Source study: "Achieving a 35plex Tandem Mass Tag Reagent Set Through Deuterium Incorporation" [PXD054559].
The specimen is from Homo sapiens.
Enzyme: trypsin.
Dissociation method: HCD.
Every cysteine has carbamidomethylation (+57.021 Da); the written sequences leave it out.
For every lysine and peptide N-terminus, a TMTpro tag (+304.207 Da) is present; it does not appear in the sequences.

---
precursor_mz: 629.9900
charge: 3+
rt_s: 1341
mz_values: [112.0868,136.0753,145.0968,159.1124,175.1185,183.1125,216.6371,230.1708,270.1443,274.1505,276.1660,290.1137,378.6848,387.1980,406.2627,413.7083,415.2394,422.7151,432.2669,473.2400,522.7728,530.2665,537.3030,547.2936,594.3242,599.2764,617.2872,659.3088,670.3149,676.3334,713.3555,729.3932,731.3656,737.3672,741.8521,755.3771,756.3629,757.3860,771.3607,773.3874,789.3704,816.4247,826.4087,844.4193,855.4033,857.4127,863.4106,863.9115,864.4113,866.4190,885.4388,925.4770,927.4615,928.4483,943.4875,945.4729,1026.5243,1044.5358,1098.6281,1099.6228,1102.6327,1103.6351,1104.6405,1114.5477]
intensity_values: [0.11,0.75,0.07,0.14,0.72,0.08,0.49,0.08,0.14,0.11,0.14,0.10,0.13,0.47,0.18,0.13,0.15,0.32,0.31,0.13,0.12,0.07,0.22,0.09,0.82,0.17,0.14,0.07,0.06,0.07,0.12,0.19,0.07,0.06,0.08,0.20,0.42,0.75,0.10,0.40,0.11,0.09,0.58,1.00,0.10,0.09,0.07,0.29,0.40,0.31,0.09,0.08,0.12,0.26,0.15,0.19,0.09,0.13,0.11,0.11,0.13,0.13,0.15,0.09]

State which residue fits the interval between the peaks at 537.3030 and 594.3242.
The residue matching the gap of 57.0212 is glycine (G), residue mass 57.0215.

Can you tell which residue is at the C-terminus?
Arginine [R].

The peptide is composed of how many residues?
It contains 14 residues.

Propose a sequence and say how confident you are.
TMGYSVTAPEDTRR
Certainty: 99%
Not ruled out: n/a

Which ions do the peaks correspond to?
b5 = 844.42 | b3 = 594.32 | b4 = 757.39 | imm Y = 136.08 | y1 = 175.12 | b5-18 = 826.41 | y3^2 = 216.64 | y6^2 = 387.20 | y6-17 = 756.36 | y6 = 773.39 | y7^2 = 422.72 | y3 = 432.27 | y8-17 = 928.45 | b2 = 537.30 | y6-18 = 755.38 | a4 = 729.39 | y8 = 945.47 | b1 = 406.26 | PEDTR internal = 599.28 | b6 = 943.49 | y3-17 = 415.24 | TAP internal = 270.14 | y8^2 = 473.24 | y7-18^2 = 413.71 | b7 = 1044.54 | y6-17^2 = 378.68 | y9^2 = 522.77 | y8-18 = 927.46 | imm R-17 = 112.09 | y4^2 = 274.15 | a5 = 816.42 | y4 = 547.29 | y10-17 = 1114.55 | b7-18 = 1026.52 | b6-18 = 925.48 | y13^2 = 741.85 | y4-17 = 530.27 | y5 = 676.33 | y5-17 = 659.31